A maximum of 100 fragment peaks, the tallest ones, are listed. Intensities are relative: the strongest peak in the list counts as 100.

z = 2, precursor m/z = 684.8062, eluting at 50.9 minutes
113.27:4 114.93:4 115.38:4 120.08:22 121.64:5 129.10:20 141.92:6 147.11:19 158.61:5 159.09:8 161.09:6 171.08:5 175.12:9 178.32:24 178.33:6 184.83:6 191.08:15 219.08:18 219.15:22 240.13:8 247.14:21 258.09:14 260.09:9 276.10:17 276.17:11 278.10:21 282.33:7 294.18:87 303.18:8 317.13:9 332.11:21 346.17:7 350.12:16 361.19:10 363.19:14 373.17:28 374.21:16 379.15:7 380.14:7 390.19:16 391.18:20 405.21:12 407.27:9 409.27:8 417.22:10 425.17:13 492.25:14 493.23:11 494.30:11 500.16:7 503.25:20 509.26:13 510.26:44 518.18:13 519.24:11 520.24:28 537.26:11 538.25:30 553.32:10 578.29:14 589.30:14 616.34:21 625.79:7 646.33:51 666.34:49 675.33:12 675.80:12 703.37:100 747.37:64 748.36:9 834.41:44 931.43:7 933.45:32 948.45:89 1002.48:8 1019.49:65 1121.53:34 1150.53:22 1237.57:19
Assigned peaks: 175.12 y1 | 191.08 a2 | 219.08 b2 | 303.18 y3 | 317.13 int. MAN | 332.11 b3-18 | 350.12 b3 | 374.21 y4 | 503.25 y5 | 518.18 b5-17 | 616.34 y6 | 675.80 precursor-18(2+) | 703.37 y7 | 834.41 y8 | 931.43 y9-17 | 948.45 y9 | 1019.49 y10 | 1150.53 y11 | 1237.57 y12
Match: MSMANMSIEAGAR - firm
PTMs: none; Mass error: -1.3 ppm; Intensity explained: 34%; Backbone bonds with an ion: 11 of 12; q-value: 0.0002

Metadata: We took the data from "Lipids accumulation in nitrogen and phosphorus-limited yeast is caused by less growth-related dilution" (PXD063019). Organisms in this study: Yarrowia lipolytica and Rhodotorula toruloides. Proteolysis: trypsin. Precursor fragmentation: HCD.